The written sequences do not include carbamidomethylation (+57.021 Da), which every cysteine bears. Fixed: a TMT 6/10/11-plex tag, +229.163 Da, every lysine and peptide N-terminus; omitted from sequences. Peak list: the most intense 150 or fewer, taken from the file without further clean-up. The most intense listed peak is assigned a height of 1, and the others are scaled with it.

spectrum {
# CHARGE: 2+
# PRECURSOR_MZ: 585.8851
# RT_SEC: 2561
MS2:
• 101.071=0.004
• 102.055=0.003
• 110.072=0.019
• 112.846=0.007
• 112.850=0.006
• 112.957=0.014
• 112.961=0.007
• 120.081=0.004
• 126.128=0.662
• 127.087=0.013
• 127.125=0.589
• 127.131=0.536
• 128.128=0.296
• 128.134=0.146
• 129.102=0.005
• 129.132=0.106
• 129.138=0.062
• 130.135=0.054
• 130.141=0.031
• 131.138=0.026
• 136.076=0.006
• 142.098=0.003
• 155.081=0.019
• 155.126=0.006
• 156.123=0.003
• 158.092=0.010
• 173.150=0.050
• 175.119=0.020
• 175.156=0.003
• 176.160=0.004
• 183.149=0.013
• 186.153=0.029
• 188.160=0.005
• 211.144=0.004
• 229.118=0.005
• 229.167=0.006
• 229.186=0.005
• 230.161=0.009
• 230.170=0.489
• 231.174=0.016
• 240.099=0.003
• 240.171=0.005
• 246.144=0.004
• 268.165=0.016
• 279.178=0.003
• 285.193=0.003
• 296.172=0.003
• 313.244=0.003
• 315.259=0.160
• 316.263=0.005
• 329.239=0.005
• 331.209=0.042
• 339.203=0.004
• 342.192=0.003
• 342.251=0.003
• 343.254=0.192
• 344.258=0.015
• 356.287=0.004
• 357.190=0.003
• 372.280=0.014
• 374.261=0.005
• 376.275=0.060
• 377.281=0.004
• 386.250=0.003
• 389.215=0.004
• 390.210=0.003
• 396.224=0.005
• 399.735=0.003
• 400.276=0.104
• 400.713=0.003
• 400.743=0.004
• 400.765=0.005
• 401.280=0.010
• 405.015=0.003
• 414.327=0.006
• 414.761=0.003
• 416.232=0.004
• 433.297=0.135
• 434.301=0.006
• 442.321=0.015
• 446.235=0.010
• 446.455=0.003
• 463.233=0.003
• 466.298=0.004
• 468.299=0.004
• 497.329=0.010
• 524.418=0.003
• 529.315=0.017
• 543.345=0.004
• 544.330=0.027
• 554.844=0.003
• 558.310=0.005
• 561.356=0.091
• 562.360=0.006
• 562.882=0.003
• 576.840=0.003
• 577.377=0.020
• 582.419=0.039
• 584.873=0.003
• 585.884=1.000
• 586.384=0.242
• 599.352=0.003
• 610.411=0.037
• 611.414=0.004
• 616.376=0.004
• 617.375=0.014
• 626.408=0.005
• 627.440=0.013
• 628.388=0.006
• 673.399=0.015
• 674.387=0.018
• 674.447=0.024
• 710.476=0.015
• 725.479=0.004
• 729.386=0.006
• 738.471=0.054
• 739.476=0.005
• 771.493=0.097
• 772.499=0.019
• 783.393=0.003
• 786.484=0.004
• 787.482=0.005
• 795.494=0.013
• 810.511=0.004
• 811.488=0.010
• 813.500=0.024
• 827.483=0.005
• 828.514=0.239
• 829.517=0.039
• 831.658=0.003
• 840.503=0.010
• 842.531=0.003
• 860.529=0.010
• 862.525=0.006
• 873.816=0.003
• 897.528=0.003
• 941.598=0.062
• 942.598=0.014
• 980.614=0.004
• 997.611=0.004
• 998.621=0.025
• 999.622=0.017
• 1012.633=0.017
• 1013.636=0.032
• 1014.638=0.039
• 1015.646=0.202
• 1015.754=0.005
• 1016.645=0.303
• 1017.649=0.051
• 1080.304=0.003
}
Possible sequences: {"LGPLQGK": "99%"}
Mods: only the fixed ones; Error: +1.6 ppm; Matched intensity: 80%
Peak identities:
mz,ion
101.071,imm. Q
126.128,tag reporter
127.087,int GP-CO
127.125,tag reporter
127.131,tag reporter
128.128,tag reporter
128.134,tag reporter
129.132,tag reporter
129.138,tag reporter
130.135,tag reporter
130.141,tag reporter
131.138,tag reporter
155.081,int GP
183.149,int PL-CO
211.144,int PL
230.170,tag ion
231.174,tag ion M+1
268.165,int GPL
315.259,a1
316.263,a1 M+1
339.203,int PLQ
343.254,b1
344.258,b1 M+1
372.280,a2
376.275,y1
377.281,y1 M+1
386.250,y5++
396.224,int GPLQ
400.276,b2
414.761,y6++
433.297,y2
434.301,y2 M+1
497.329,b3
543.345,y3-H2O
544.330,y3-NH3
561.356,y3
562.360,y3 M+1
582.419,a4
585.884,parent++
586.384,parent++ M+1
610.411,b4
611.414,b4 M+1
710.476,a5
738.471,b5
739.476,b5 M+1
771.493,y5
772.499,y5 M+1
795.494,b6
811.488,y6-NH3
828.514,y6
829.517,y6 M+1

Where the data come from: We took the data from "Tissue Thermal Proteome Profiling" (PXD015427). This one is from Rattus norvegicus. Digestion protease: trypsin. These are HCD spectra acquired on Q Exactive.